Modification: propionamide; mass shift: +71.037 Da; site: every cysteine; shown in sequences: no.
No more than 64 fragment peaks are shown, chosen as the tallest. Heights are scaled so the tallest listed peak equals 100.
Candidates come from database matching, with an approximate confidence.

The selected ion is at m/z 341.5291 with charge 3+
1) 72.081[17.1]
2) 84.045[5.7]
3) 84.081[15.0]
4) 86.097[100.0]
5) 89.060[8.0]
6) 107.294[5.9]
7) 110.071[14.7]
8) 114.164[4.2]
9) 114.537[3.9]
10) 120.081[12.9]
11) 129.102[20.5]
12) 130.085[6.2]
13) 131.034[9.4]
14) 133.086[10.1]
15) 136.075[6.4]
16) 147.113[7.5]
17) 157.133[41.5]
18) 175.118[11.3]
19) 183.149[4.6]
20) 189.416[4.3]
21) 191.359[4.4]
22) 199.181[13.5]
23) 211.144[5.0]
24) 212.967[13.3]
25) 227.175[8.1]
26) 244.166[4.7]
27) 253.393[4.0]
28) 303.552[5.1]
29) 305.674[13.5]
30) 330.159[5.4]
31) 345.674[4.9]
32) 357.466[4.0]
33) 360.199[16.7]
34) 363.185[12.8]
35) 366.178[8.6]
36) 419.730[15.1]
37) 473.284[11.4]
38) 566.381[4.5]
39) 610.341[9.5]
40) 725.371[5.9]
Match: AIIDHLGQR (prob. 99%)
Calculated mass: 1021.5669 Da
Explained intensity: 60%
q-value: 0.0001
Protein's organism: Bos taurus
Residues the ladder does not order: A1-I2, G7-Q8
Peak labels:
175.118	y(1)
360.199	y(3)
473.284	y(4)
610.341	y(5)
305.674	y(5)(2+)
725.371	y(6)
363.185	y(6)(2+)
419.730	y(7)(2+)
157.133	a(2)
199.181	II-CO internal
227.175	II internal
366.178	IDH internal
84.045	imm. Q-NH3
86.097	imm. L/I
110.071	imm. H

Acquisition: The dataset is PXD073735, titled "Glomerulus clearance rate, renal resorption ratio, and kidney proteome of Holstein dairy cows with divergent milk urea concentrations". The sample was obtained from Bos taurus. Sample conditions: strain: German Holstein; material: kidney cortex and medulla; medium: total mixed ration, 15% crude protein. For digestion, trypsin was used. Spectra were acquired on Q Exactive HF.